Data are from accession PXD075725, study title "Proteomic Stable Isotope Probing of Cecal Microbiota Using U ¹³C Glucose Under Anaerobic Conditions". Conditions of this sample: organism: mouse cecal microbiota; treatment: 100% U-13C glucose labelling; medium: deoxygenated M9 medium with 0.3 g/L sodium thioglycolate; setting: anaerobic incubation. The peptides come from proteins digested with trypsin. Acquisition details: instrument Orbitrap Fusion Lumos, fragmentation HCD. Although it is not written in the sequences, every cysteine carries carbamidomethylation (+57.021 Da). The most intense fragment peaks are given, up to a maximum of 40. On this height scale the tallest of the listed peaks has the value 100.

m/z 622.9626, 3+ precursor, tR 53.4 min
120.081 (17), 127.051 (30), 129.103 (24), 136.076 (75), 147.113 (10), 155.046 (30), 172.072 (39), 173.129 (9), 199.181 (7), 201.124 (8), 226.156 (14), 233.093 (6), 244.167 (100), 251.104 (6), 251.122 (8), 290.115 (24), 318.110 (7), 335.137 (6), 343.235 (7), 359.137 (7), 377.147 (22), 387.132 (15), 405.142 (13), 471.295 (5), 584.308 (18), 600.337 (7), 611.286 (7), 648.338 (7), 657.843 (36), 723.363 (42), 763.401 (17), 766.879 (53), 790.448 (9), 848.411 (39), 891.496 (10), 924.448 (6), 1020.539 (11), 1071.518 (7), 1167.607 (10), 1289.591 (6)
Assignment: GNYSMFFEKYEQVPK, probability 0.99
Chemical formula: C87H123N19O25S
Share of listed intensity explained: 78%
Cleavages seen: 13 of 14
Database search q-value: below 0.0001
Residues whose order the peaks leave open: G1-N2
Matched peaks:
120.081 17 Imm-F
127.051 30 ?
129.103 24 y1-18
136.076 75 Imm-Y
147.113 10 y1
155.046 30 b2-17
172.072 39 b2
173.129 9 ?
199.181 7 ?
201.124 8 ?
226.156 14 y2-18
233.093 6 internal YS-18
244.167 100 y2
251.104 6 internal YS
251.122 8 ?
290.115 24 ?
318.110 7 b3-17
335.137 6 b3
343.235 7 y3
359.137 7 ?
377.147 22 ?
387.132 15 ?
405.142 13 b4-17
471.295 5 y4
584.308 18 y9^2+
600.337 7 y5
611.286 7 ?
648.338 7 ?
657.843 36 y10^2+
723.363 42 y11^2+
763.401 17 y6
766.879 53 y12^2+
790.448 9 ?
848.411 39 y13^2+
891.496 10 y7
924.448 6 ?
1020.539 11 y8
1071.518 7 ?
1167.607 10 y9
1289.591 6 ?